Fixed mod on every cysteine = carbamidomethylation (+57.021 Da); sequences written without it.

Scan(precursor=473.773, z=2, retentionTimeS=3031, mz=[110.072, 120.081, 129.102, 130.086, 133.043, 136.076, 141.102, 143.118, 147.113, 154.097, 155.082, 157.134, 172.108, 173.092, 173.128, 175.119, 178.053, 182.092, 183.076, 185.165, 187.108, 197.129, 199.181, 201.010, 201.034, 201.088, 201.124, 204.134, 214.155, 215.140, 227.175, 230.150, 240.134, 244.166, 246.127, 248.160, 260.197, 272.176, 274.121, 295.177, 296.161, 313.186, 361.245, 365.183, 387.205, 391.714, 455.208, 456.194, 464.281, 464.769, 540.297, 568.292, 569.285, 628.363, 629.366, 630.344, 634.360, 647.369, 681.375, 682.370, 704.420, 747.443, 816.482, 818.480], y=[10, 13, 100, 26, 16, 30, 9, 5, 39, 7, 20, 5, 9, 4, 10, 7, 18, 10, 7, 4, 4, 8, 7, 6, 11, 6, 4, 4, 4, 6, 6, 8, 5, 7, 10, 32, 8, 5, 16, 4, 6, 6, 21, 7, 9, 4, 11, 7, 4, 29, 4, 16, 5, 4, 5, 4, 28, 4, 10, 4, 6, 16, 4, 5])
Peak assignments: 147.113 is y1 +K, 248.160 is y2 +T, 361.245 is y3 +L, 634.360 is y5 +CI, 747.443 is y6 +L, 818.480 is y7 +A, 313.186 is b3 +QAL, 129.102 is y1-H2O, 130.086 is y1-NH3, 230.150 is y2-H2O, 182.092 is b2-H2O, 183.076 is b2-NH3, 295.177 is b3-H2O, 296.161 is b3-NH3, 455.208 is b4-H2O, 456.194 is b4-NH3, 568.292 is b5-H2O, 681.375 is b6-H2O, 172.108 is a2, 464.769 is precursor-H2O^2, 197.129 is internal-LT-H2O, 199.181 is internal-IL-CO, 215.140 is internal-LT, 227.175 is internal-IL, 246.127 is internal-LC-CO, 274.121 is internal-LC, 387.205 is internal-LCI, 133.043 is immonium C(cam)
Call: QALCILTK (prob. 99%)
Mods: only the fixed ones; Chemical formula: C41H75N11O12S; Theoretical neutral mass: 945.5317 Da; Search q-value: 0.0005; Precursor neutral mass: 945.531 Da

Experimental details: The sample comes from Tenebrio molitor. The study profiles the proteomes of adult yellow mealworm gonads to follow reproductive ageing. Ovaries and testes were taken from one eclosion cohort at 1, 20 and 50 days after eclosion: newly emerged adults, peak oviposition and post-peak. Enzyme used for proteolysis: trypsin. Fragmentation: HCD; instrument: Q Exactive HF.